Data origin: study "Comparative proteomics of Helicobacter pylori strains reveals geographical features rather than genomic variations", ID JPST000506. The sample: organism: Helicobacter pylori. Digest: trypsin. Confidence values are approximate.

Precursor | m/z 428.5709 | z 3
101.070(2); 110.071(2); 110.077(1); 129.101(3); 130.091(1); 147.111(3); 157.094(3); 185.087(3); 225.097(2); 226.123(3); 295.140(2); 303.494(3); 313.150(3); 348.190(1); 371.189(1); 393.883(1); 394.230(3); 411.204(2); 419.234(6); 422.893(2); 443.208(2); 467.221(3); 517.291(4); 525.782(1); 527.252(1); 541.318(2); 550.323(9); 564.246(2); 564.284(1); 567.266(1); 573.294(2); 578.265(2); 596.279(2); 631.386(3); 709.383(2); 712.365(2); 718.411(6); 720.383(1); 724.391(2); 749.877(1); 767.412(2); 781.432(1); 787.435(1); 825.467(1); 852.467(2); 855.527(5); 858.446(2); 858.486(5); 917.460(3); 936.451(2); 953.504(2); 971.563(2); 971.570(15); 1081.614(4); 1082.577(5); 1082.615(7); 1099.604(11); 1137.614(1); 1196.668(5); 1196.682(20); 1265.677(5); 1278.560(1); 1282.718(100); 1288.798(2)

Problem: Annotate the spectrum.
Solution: 147.111: y1 +K, 517.291: y5, 787.435: y7 +NR, 394.230: y7++, 858.486: y8 +A, 971.563: y9 +L, 1099.604: y10 +Q, 550.323: y10++, 1196.668: y11 +P, 313.150: b3 +SPQ, 767.412: b7, 1137.614: b11, 129.101: y1-H2O, 1081.614: y10-H2O, 1082.577: y10-NH3, 541.318: y10-H2O++, 295.140: b3-H2O, 422.893: p-NH3+++, 371.189: internal PTAT, 101.070: Q immonium

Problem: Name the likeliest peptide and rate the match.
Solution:
  SPQLANRPTATK | almost certain, 99%

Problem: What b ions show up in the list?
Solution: b3, b7 and b11.

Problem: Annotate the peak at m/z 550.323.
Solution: Ion y10++ is the peak at m/z 550.323: the last 10 residues (QLANRPTATK), charge 2+.